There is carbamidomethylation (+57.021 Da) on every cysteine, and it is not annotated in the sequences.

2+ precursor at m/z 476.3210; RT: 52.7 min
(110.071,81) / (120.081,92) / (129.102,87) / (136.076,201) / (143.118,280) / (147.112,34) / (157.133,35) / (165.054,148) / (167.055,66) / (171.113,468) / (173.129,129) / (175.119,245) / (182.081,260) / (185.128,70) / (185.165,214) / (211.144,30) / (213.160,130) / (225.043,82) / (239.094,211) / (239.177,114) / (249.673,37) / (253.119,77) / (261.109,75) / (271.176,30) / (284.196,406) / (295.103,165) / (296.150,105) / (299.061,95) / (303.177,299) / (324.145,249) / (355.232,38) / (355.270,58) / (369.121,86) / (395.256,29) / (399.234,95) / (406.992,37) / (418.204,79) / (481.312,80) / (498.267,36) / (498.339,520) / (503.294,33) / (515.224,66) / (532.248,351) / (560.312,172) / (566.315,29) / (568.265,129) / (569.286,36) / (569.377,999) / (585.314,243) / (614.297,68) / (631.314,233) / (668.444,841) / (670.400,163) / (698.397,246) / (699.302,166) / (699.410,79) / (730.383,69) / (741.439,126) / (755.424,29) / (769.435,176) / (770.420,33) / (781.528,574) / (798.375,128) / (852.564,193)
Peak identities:
- 175.119: y1
- 498.339: y4
- 249.673: y4 2+
- 569.377: y5
- 668.444: y6
- 781.528: y7
- 852.564: y8
- 171.113: b2
- 284.196: b3
- 271.176: y2-NH3
- 481.312: y4-NH3
- 143.118: a2
- 157.133: int. AL-CO
- 185.128: int. AL
- 185.165: int. LV-CO
- 211.144: int. PL
- 213.160: int. LV
- 355.232: int. ALVA
Matches:
1. VALVAPLLR	confident, 99%
Modified residues: none
Chemical formula: C45H82N12O10
Monoisotopic mass: 950.6277 Da
Intensity explained: 48%
Bond coverage: 6 of 8
Organism: Homo sapiens
Order not fixed by the main ion series: P6-L8

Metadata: The sample under study is from Homo sapiens. Precursors were fragmented using HCD.